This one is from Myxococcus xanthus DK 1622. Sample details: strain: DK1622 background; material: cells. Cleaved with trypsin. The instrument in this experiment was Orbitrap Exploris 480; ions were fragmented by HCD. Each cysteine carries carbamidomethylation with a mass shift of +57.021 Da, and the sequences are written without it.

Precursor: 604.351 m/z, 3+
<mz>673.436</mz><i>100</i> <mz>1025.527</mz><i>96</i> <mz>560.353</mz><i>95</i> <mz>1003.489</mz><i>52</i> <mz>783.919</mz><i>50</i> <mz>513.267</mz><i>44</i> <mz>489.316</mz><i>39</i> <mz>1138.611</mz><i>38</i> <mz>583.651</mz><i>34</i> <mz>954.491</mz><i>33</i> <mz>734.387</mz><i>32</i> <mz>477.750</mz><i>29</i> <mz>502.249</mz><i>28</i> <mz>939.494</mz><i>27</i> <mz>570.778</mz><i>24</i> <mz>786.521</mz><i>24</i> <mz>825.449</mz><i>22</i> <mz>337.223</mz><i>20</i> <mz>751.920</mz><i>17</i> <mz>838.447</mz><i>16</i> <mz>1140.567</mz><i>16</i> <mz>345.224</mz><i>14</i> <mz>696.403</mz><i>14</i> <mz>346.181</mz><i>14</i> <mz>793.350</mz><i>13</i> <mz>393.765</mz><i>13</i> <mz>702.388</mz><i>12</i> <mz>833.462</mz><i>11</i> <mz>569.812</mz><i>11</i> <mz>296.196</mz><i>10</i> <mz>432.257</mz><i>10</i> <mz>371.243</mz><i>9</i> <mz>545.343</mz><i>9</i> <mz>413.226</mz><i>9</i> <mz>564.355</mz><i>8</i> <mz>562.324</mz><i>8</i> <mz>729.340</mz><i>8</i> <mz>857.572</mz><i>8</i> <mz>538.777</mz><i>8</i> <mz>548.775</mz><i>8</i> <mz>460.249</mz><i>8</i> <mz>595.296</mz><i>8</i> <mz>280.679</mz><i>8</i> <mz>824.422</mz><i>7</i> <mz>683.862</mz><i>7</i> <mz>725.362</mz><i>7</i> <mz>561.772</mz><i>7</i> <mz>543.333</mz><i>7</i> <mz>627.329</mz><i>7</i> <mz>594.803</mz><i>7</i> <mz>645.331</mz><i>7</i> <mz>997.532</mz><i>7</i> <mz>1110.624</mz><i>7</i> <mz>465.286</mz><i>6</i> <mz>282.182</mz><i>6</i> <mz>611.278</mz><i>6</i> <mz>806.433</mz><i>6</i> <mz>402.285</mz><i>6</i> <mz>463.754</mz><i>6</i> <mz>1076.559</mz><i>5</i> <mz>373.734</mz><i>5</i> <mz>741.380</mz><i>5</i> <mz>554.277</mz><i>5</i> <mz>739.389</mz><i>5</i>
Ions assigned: y3 at 402.285; y4 at 489.316; y5 at 560.353; y5(2+) at 280.679; y6 at 673.436; y6(2+) at 337.223; y7 at 786.521; y7(2+) at 393.765; b3 at 371.243; b6 at 696.403; b7 at 825.449; b7(2+) at 413.226; b8 at 954.491; b8(2+) at 477.750; b9 at 1025.527; b9(2+) at 513.267; b10 at 1138.611; b10(2+) at 569.812; b5-NH3 at 564.355; a9 at 997.532; a10 at 1110.624
Peptide: TLRPLDEEAILASVRK (0.99)
Bond coverage: 9 of 15 | Protein match: Pyruvate dehydrogenase complex, E1 component, pyruvate dehydrogenase, beta subunit (pdhB, Q1D8Y7) | Observed mass: 1810.031 Da